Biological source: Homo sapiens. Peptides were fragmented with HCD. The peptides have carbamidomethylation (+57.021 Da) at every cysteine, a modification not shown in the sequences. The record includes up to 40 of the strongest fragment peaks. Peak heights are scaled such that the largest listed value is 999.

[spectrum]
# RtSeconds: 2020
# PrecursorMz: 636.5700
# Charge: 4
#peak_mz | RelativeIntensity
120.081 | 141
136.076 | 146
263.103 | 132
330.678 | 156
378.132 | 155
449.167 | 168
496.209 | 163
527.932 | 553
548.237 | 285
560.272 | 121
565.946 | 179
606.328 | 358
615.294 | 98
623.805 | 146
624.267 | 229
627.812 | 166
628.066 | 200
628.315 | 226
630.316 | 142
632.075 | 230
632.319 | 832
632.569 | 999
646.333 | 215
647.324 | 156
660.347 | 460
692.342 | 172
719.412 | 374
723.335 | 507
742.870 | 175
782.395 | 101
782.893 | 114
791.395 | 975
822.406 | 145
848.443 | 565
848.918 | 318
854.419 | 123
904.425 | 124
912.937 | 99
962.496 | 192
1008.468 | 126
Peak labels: 136.08 [immonium Y] | 527.93 [y13^3] | 565.95 [y14^3] | 606.33 [b5] | 632.08 [prec-18^4] | 632.32 [prec-17^4] | 632.57 [prec-17^4 M+1] | 692.34 [y11^2] | 719.41 [b6] | 742.87 [y12^2] | 782.40 [y13-18^2] | 782.89 [y13-18^2 M+1] | 791.40 [y13^2] | 822.41 [b14-17^2] | 904.43 [y15-17^2] | 912.94 [y15^2] | 962.50 [b8]
Match: KVQSYLENPTSYHLQQSQHQK - 90%
Modifications: none
Calculated monoisotopic mass: 2542.2564 Da
Residues the ladder does not order: K1-Y5, S11-K21